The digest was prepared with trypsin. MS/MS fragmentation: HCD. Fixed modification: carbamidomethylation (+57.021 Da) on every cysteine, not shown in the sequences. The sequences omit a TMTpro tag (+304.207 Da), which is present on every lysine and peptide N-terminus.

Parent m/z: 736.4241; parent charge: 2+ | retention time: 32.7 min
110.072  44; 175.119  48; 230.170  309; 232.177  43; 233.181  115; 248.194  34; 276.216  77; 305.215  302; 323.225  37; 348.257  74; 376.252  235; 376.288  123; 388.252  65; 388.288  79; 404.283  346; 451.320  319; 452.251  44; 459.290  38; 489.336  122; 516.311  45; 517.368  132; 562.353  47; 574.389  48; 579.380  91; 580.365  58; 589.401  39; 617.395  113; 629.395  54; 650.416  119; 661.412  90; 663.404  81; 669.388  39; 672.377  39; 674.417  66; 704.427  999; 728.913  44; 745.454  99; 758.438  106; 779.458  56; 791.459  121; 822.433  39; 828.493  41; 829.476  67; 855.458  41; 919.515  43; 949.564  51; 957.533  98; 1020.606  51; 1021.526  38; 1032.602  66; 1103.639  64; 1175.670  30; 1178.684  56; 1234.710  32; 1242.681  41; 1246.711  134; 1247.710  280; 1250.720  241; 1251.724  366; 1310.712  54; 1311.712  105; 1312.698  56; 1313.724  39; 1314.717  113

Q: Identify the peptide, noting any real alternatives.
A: ALQGAM(+15.99)EK
Assignment confidence: 0.99
Next best: nothing close

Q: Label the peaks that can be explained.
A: tag ion at 305.215 | a1 at 348.257 | b1 at 376.252 | y1 at 451.320 | b2 at 489.336 | y2-H2O at 562.353 | y2 at 580.365 | a3 at 589.401 | b3 at 617.395 | y3-CH4SO at 663.404 | b4 at 674.417 | prec-CH4SO^2+ at 704.427 | b5 at 745.454 | y5-CH4SO at 791.459 | b6-CH4SO at 828.493 | y5 at 855.458 | y6-CH4SO at 919.515 | b7-CH4SO at 957.533 | b7 at 1021.526 | y7-CH4SO at 1032.602